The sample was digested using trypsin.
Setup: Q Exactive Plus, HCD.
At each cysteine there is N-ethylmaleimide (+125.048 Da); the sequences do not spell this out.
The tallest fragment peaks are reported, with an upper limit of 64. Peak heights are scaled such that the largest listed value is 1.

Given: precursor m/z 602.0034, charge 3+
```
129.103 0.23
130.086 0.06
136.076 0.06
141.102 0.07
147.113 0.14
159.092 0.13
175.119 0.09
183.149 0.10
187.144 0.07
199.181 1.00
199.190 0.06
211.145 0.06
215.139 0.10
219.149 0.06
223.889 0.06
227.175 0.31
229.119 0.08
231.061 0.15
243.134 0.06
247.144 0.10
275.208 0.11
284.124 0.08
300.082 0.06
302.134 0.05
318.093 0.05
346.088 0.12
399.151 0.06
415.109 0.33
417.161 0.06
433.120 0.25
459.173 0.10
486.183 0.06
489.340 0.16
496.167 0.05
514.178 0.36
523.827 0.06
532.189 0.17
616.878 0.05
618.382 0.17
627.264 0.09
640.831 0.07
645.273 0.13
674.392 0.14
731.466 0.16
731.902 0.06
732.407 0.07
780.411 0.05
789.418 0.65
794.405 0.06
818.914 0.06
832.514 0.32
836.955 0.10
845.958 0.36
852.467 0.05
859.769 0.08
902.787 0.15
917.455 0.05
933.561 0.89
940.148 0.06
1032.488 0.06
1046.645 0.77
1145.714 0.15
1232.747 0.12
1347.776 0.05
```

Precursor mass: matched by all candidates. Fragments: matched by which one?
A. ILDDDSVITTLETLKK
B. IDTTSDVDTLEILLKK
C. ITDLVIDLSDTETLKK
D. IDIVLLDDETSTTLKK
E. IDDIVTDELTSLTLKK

Candidate A. Matched b and y fragment ions: 18 for A, 4 for B, 6 for C, 6 for D and 7 for E.

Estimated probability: 99%
Ions assigned: y1-18 (129.103), y1-17 (130.086), y1 (147.113), int IT-28 (187.144), a2 (199.181), int IT (215.139), b2 (227.175), int LD (229.119), int DD (231.061), int LE (243.134), y2 (275.208), int DSV-18 (284.124), int DDS-18 (300.082), int DSV (302.134), int DDS (318.093), int DDD (346.088), int DDSV (417.161), int DDDS (433.120), int LDDD (459.173), y4 (489.340), y9^2+ (523.827), y11^2+ (616.878), y5 (618.382), y12^2+ (674.392), y6 (731.466), y13^2+ (731.902), y13^2+ isotope (732.407), y14-18^2+ (780.411), y14^2+ (789.418), y7 (832.514), y15-18^2+ (836.955), y15^2+ (845.958), y8 (933.561), y9 (1046.645), y10 (1145.714), y11 (1232.747), y12 (1347.776)